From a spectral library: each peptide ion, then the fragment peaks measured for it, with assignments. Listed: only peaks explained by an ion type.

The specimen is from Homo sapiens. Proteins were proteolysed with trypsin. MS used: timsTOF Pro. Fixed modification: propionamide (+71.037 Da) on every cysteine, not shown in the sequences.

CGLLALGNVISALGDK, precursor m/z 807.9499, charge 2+
973.53 ... 1.00 y10
345.16 ... 0.85 b3
1086.61 ... 0.57 y11
590.32 ... 0.51 y6
1157.65 ... 0.48 y12
529.28 ... 0.43 b5
501.29 ... 0.25 a5
458.24 ... 0.21 b4
1270.73 ... 0.19 y13
703.40 ... 0.18 y7
916.51 ... 0.18 y9
614.37 ... 0.16 a6
642.36 ... 0.15 b6
432.25 ... 0.14 y4
799.44 ... 0.09 parent-NH3^2+
319.16 ... 0.09 y3
503.28 ... 0.09 y5
699.39 ... 0.09 b7
796.39 ... 0.07 b8-NH3
430.25 ... 0.06 a4
262.14 ... 0.06 y2
572.30 ... 0.05 y6-H2O
317.16 ... 0.05 a3
813.43 ... 0.05 b8
802.47 ... 0.05 y8
1025.58 ... 0.04 b10
355.23 ... 0.04 internal GLLA
Assignment confidence: 99%

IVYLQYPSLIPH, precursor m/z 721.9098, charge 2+
663.38 ... 1.00 y6
826.45 ... 0.72 y7
376.22 ... 0.50 b3
405.21 ... 0.49 internal YLQ
954.51 ... 0.40 y8
253.13 ... 0.31 y2
937.48 ... 0.29 y8-NH3
411.26 ... 0.22 internal PSLI
617.36 ... 0.19 b5
1067.58 ... 0.18 y9
1230.65 ... 0.16 y10
568.28 ... 0.14 internal YLQY
504.28 ... 0.14 internal VYLQ
780.43 ... 0.13 b6
366.21 ... 0.12 y3
489.31 ... 0.11 b4
277.16 ... 0.11 internal YL
461.31 ... 0.08 a4
656.37 ... 0.05 y11-H2O^2+
Assignment confidence: 99%